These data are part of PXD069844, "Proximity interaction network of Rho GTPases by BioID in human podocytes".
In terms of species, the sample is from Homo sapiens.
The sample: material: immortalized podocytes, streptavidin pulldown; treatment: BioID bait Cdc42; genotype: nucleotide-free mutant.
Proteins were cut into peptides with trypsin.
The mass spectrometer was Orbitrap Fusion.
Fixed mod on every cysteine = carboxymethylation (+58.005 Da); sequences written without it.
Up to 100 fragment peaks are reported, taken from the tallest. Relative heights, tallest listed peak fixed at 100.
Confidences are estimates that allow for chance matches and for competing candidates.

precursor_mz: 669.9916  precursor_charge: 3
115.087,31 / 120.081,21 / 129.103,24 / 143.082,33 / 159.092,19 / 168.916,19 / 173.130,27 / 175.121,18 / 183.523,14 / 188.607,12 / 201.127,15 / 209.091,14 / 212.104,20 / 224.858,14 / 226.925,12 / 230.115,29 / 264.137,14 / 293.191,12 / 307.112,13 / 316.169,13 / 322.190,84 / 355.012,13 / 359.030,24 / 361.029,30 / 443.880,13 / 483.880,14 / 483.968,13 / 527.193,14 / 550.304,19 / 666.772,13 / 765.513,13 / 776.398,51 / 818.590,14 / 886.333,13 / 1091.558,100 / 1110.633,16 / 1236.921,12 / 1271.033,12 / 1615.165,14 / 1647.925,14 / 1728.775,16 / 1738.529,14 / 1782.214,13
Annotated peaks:
y1 +R	175.121
y2 +F	322.190
y4 +LD	550.304
y6 +PE	776.398
y9 +PAF	1091.558
b2 +AA	143.082
b3 +S	230.115
b3-H2O	212.104
a2	115.087
int. SL-CO	173.130
int. SL	201.127
int. PAF	316.169
imm(F)	120.081
Top candidate: AASLGCNNKPAFPELDFR
Reliability: very likely
Close rivals: -
Mass error: +0.5 ppm
Bond coverage: 7 of 17
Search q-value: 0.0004
From protein: Nucleotidyltransferase MB21D2 (MB21D2, Q8IYB1)
Protein positions: 11-28
Taxon: Homo sapiens
Measured neutral mass: 2006.953 Da
Order taken from the database: L4-K9, P10-F12, P13-E14, L15-D16